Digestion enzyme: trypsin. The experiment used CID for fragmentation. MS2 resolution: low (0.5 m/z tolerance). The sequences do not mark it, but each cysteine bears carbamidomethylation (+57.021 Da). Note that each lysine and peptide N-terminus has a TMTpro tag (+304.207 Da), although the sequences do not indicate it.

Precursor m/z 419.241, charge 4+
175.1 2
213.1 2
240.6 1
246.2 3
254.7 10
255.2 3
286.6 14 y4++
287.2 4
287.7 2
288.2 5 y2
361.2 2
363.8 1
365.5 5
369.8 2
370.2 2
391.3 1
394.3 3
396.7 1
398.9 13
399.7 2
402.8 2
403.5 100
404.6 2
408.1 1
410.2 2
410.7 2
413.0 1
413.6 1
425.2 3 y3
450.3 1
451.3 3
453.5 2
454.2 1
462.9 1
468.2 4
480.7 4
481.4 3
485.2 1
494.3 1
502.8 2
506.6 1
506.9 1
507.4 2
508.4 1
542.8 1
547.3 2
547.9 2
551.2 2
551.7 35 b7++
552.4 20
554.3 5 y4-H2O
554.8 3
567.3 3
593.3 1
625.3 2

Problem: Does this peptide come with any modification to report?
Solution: Yes; oxidation on M8.

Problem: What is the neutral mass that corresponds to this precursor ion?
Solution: Neutral mass = 4 × (m/z − 1.00728) = 1672.935 Da.

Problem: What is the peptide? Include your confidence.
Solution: {"RVNILSDM[Oxidation]HLR": 0.98}

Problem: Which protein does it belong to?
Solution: RNA-binding protein FXR1 (FXR1, P51114), residues 180 to 190.